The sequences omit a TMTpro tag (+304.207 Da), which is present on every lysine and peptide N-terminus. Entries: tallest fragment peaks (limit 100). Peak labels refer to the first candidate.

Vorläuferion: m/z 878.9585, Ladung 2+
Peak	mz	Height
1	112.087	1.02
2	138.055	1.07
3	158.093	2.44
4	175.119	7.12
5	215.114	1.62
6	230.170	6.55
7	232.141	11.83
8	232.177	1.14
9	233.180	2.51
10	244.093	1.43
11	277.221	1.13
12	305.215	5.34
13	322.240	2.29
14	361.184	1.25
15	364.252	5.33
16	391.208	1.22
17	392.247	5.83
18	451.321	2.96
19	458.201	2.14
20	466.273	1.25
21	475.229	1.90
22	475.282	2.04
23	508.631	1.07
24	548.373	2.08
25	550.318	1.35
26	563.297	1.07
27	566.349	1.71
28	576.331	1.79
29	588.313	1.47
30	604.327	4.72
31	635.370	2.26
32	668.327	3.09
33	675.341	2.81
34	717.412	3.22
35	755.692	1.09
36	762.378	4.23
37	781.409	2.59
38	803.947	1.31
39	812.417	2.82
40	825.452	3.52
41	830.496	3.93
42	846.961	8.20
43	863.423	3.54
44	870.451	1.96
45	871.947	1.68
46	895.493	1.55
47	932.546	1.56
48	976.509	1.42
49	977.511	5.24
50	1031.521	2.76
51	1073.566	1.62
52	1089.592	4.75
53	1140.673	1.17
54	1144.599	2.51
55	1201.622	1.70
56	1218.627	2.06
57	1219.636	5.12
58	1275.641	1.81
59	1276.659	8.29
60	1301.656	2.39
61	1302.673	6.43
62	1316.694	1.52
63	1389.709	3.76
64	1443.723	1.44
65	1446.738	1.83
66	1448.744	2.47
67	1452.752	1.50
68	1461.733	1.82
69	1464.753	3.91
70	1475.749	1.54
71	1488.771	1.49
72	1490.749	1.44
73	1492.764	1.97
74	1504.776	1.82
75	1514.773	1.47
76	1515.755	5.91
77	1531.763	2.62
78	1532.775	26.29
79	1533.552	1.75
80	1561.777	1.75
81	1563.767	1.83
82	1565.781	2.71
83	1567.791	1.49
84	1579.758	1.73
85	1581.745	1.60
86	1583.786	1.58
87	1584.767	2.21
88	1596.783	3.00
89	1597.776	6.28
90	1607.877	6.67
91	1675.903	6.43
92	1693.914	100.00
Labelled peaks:
* 175.119 = y1
* 232.141 = y2
* 361.184 = y3
* 475.229 = y4
* 588.313 = y5
* 675.341 = y6
* 762.378 = y7
* 863.423 = y8
* 976.509 = y9
* 1089.592 = y10
* 1218.627 = y11
* 392.247 = b1
* 668.327 = b3
* 781.409 = b4
* 158.093 = y1-NH3
* 215.114 = y2-NH3
* 458.201 = y4-NH3
* 475.282 = b2-CH4SO
* 604.327 = b3-CH4SO
* 717.412 = b4-CH4SO
* 830.496 = b5-CH4SO
* 1565.781 = b12-NH3
* 364.252 = a1
* 846.961 = parent-CH4SO²⁺
* 870.451 = parent-NH3²⁺
* 112.087 = R-NH3 immonium
* 305.215 = intact tag
Matches:
* SM(ox)ELLTSSLNEGR - 0.99
Mods: oxidation on M2 | Calculated mass: 1755.8998 Da | Precursor mass error: +1.5 ppm | Backbone bonds with an ion: 12 of 12 | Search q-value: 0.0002 | Organism: Mus musculus | Neutral mass: 1755.902 Da

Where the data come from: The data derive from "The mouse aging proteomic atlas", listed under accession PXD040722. The sample was obtained from Mus musculus. The protein sample was treated with trypsin for digestion. The instrument in this experiment was Orbitrap Fusion Lumos.